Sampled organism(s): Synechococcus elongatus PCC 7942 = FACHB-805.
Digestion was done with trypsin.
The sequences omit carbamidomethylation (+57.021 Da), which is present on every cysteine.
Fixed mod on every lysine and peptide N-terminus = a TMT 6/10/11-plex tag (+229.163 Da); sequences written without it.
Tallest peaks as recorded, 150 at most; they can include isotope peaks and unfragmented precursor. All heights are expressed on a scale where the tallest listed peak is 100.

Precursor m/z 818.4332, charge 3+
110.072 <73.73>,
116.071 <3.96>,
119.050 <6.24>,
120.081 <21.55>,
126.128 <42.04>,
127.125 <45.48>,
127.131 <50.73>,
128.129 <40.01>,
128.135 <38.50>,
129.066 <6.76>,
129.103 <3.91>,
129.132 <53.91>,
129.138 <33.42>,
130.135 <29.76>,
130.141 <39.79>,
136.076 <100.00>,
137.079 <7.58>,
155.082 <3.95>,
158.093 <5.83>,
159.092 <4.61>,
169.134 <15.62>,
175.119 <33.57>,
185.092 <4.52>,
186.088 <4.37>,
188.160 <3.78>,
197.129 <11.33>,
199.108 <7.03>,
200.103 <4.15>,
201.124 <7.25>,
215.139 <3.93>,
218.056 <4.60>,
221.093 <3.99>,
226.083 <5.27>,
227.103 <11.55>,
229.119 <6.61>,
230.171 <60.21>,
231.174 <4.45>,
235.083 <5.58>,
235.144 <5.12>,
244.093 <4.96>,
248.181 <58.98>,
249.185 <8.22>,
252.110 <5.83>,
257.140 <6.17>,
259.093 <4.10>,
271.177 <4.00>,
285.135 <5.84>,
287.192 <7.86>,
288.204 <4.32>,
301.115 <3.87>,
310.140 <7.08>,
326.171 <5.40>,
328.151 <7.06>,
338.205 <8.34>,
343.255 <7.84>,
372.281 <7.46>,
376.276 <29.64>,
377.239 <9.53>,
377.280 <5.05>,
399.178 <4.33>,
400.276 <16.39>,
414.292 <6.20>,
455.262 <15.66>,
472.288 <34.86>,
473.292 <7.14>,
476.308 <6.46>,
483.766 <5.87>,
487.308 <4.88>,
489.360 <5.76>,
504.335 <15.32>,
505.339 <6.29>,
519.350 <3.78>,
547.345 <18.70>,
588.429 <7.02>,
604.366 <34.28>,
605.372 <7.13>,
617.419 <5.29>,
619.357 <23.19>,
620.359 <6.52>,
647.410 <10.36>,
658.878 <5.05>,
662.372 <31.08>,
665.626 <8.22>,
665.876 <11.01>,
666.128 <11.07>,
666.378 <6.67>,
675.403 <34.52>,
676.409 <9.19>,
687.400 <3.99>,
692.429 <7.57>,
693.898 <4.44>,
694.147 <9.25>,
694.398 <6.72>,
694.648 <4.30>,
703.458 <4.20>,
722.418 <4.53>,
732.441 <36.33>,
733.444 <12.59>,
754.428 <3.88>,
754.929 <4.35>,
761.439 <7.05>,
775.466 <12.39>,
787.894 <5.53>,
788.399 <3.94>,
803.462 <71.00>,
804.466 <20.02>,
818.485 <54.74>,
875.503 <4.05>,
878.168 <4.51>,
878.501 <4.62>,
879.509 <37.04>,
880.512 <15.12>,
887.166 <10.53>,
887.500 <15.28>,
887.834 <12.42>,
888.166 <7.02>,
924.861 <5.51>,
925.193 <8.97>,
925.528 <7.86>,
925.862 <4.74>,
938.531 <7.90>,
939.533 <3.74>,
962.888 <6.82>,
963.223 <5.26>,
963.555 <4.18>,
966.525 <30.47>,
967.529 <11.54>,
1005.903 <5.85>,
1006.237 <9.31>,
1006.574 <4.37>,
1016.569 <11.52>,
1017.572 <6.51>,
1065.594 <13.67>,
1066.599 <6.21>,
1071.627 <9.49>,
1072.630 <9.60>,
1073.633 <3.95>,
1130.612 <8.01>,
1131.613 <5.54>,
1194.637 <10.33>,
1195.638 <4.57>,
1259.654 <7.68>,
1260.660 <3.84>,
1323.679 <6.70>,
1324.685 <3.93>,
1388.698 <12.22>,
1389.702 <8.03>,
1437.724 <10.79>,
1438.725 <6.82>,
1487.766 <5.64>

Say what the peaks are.
175.119 = y1 +R, 288.204 = y2 +L, 472.288 = y4 +PS, 619.357 = y5 +F, 732.441 = y6 +L, 879.509 = y7 +F, 1016.569 = y8 +H, 1130.612 = y9 +N, 1259.654 = y10 +E, 1388.698 = y11 +E, 1487.766 = y12 +V, 287.192 = b1 +G, 400.276 = b2 +L, 547.345 = b3 +F, 604.366 = b4 +G, 675.403 = b5 +A, 803.462 = b6 +Q, 966.525 = b7 +Y, 1065.594 = b8 +V, 1194.637 = b9 +E, 1323.679 = b10 +E, 1437.724 = b11 +N, 787.894 = b12++ +H, 158.093 = y1-NH3, 271.177 = y2-NH3, 455.262 = y4-NH3, 372.281 = a2, 519.350 = a3, 647.410 = a5, 775.466 = a6, 938.531 = a7, 129.066 = internal GA, 185.092 = internal PS, 200.103 = internal AQ, 201.124 = internal SL, 226.083 = internal EN-H2O, 229.119 = internal VE, 244.093 = internal EN, 252.110 = internal NH, 257.140 = internal HF-CO, 259.093 = internal EE, 285.135 = internal HF, 399.178 = internal NHF, 110.072 = immonium H, 120.081 = immonium F, 136.076 = immonium Y, 230.171 = intact tag, 126.128 = tag reporter, 127.125 = tag reporter, 127.131 = tag reporter, 128.129 = tag reporter, 128.135 = tag reporter, 129.132 = tag reporter, 129.138 = tag reporter, 130.135 = tag reporter, 130.141 = tag reporter, 137.079 = immonium Y isotope, 231.174 = intact tag isotope, 473.292 = y4 isotope, 605.372 = b4 isotope, 620.359 = y5 isotope, 676.409 = b5 isotope, 733.444 = y6 isotope, 788.399 = b12++ isotope, 804.466 = b6 isotope, 880.512 = y7 isotope, 939.533 = a7 isotope, 967.529 = b7 isotope, 1017.572 = y8 isotope, 1066.599 = b8 isotope, 1131.613 = y9 isotope, 1195.638 = b9 isotope, 1260.660 = y10 isotope, 1324.685 = b10 isotope, 1389.702 = y11 isotope, 1438.725 = b11 isotope

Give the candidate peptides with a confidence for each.
GLFGAQYVEENHFLFPSLR
Confidence: almost certain

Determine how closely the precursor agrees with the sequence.
From the calculated m/z, 818.4320, an error of +1.4 ppm follows.

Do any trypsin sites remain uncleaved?
Zero.

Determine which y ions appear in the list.
y1, y2, y4, y5, y6, y7, y8, y9, y10, y11 and y12.